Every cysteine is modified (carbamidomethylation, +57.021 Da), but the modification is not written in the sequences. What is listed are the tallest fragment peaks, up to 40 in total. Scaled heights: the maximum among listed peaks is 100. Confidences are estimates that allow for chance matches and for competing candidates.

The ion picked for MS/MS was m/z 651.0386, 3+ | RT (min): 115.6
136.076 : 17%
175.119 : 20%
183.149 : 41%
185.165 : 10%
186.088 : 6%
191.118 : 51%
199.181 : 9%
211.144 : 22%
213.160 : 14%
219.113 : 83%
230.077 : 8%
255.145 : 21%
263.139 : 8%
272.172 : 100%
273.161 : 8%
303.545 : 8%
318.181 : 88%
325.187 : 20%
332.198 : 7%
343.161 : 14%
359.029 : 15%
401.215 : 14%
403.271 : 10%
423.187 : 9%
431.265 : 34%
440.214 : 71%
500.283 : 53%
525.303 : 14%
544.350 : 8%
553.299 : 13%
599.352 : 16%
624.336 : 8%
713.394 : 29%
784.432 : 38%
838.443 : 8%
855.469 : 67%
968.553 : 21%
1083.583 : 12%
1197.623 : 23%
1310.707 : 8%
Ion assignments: [(175.119, "y1 +R"), (272.172, "y2 +P"), (401.215, "y3 +E"), (500.283, "y4 +V"), (599.352, "y5 +V"), (713.394, "y6 +N"), (784.432, "y7 +A"), (855.469, "y8 +A"), (968.553, "y9 +I"), (1083.583, "y10 +D"), (1197.623, "y11 +N"), (1310.707, "y12 +L"), (219.113, "b2 +AF"), (318.181, "b3 +V"), (431.265, "b4 +L"), (544.350, "b5 +I"), (255.145, "y2-NH3"), (838.443, "y8-NH3"), (191.118, "a2"), (403.271, "a4"), (183.149, "internal IP-CO"), (185.165, "internal VL-CO"), (186.088, "internal AN"), (211.144, "internal IP"), (213.160, "internal VL"), (230.077, "internal ND"), (325.187, "internal PLN"), (343.161, "internal LND"), (440.214, "internal PLND"), (553.299, "internal PLNDI"), (624.336, "internal PLNDIA")]
Candidates:
1. AFVLIPLNDIAANVVEPR, 99%
Formula: C90H147N23O25
Precursor error: +0.1 ppm
Intensity explained: 91%
Backbone bonds with an ion: 16 of 17
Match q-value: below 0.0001
Measured neutral mass: 1950.094 Da
Residues whose order the peaks leave open: A1-F2

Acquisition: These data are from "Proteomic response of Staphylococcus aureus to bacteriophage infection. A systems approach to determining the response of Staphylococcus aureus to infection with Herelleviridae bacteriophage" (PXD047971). Sample: Staphylococcus aureus. Sample conditions: strain: SA191REV (sequence type 239); material: cells; medium: LB. The protease used was trypsin. Measured on Q Exactive HF.